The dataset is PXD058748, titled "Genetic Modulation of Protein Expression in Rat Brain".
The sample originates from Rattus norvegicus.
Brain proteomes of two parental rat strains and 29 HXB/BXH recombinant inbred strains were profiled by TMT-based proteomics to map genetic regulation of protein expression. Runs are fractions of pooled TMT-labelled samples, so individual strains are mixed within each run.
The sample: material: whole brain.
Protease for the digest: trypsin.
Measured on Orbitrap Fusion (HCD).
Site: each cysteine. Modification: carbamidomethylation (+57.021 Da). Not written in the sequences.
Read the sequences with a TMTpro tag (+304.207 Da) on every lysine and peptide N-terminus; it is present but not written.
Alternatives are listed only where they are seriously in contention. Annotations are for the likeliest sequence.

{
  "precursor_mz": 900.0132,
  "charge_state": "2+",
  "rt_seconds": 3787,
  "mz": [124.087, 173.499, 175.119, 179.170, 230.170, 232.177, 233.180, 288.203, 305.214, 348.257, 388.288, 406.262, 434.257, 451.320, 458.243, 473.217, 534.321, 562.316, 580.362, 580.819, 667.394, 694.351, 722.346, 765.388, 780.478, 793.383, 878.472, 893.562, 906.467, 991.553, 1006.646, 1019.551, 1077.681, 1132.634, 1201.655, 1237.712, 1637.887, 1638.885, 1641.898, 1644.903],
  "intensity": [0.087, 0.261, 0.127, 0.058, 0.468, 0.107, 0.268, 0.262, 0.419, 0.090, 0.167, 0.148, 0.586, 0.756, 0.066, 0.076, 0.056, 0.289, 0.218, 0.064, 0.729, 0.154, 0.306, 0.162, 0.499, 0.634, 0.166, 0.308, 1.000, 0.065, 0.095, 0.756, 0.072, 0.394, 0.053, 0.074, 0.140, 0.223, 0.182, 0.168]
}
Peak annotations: 906.467 is b5, 451.320 is y1, 1019.551 is b6, 667.394 is y3, 793.383 is b4, 434.257 is b1, 780.478 is y4, 305.214 is whole tag, 1132.634 is b7, 893.562 is y5, 722.346 is b3, 562.316 is b2, 580.362 is y2, 878.472 is a5, 765.388 is a4, 694.351 is a3, 406.262 is a1, 1006.646 is y6, 473.217 is internal QCAL, 1237.712 is y8, 1077.681 is y7, 458.243 is internal CALL, 991.553 is a6, 534.321 is a2, 1201.655 is b8-H2O
Best candidate: EQCALLLSEK (confidence 99%)
Mods: only the fixed ones | Formula: C66[13C]14H137N15[15N]4O24S | Calculated mass: 1798.0156 Da | Share of listed intensity explained: 75% | Backbone bonds with an ion: 9 of 9 | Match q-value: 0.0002 | Taxon: Rattus norvegicus | Precursor neutral mass: 1798.012 Da